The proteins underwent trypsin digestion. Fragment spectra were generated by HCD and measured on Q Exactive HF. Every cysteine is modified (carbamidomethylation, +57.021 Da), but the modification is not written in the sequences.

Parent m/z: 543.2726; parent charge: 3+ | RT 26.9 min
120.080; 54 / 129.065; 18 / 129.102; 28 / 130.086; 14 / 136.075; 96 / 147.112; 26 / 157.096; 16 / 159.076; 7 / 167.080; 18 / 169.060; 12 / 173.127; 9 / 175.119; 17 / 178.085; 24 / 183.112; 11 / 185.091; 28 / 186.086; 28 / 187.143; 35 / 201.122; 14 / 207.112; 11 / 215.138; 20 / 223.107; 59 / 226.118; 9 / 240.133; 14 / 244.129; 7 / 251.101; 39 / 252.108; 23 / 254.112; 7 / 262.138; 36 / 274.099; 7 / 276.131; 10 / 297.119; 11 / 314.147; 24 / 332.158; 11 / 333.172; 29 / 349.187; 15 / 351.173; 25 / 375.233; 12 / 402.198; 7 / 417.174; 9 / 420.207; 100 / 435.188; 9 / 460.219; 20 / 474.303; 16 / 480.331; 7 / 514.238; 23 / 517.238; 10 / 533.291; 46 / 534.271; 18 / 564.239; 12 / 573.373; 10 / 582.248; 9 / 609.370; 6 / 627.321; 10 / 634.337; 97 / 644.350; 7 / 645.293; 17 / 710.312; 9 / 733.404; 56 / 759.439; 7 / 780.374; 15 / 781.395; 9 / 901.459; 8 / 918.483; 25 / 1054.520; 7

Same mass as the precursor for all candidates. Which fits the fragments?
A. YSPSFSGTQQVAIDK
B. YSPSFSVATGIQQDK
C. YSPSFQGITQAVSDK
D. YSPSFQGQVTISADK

Selected: D, YSPSFQGQVTISADK. Tally of matched b and y ions: 5 for A, 5 for B, 7 for C and 12 for D.

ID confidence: 99%
Ion assignments: {"imm. F": 120.080, "y1-H2O": 129.102, "y1-NH3": 130.086, "imm. Y": 136.075, "y1": 147.112, "int. SP-CO": 157.096, "int. SA": 159.076, "int. SP-H2O": 167.080, "int. VT-CO": 173.127, "int. VT-H2O": 183.112, "int. SP": 185.091, "int. QG": 186.086, "int. TI-CO": 187.143, "int. VT": 201.122, "int. TI": 215.138, "a2": 223.107, "y2-H2O": 244.129, "b2": 251.101, "y2": 262.138, "int. FQ": 276.131, "int. QGQ": 314.147, "int. PSF": 332.158, "y3": 333.172, "y4-H2O": 402.198, "b4-H2O": 417.174, "y4": 420.207, "b4": 435.188, "int. PSFQ": 460.219, "int. PSFQG": 517.238, "y5": 533.291, "b5-H2O": 564.239, "b5": 582.248, "y6": 634.337, "int. PSFQGQ": 645.293, "b6": 710.312, "y7": 733.404, "y9-NH3": 901.459, "y9": 918.483}
Another precursor seems to contribute: RIPIEDGSGEVVLSR (3+, m/z 542.97): y1 175.119, y3 375.233, y4 474.303, y5 573.373, b5 609.370